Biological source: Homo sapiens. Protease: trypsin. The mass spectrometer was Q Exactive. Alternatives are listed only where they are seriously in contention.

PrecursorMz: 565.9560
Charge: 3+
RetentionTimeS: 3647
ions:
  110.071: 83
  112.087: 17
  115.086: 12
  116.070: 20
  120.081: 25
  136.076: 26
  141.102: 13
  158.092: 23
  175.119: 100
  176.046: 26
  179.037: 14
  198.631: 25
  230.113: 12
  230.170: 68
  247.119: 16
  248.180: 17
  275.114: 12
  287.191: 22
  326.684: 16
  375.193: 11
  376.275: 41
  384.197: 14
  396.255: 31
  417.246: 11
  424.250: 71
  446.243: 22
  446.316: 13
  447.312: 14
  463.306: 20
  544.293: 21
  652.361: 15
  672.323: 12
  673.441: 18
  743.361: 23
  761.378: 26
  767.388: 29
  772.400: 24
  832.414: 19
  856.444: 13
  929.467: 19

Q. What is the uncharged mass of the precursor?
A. Mass (neutral) 1694.846 Da, computed as (m/z − 1.00728) × 3.

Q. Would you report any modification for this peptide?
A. Yes, list a TMT 6/10/11-plex tag on the N-terminus.

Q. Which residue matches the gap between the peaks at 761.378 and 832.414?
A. Observed 71.036, residue mass 71.037, matched to alanine (A).

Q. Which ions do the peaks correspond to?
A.
y1 +R: 175.12
y3 +IE: 417.25
y6 +SQE: 761.38
y7 +A: 832.41
y8 +P: 929.47
b1 +(tmt)-G: 287.19
b2 +H: 424.25
b4 +LD: 652.36
b4++: 326.68
b5 +D: 767.39
b5++: 384.20
y1-NH3: 158.09
y6-H2O: 743.36
b5-H2O++: 375.19
a2: 396.26
Imm-H: 110.07
Imm-R-NH3: 112.09
cleaved tag: 230.17

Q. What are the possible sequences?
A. (tmt)-GHLDDPASQEIER
Estimated confidence: 99%

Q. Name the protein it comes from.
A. Aconitate hydratase, mitochondrial (ACO2, Q99798), residues 72 to 84.

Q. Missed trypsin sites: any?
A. No missed cleavages.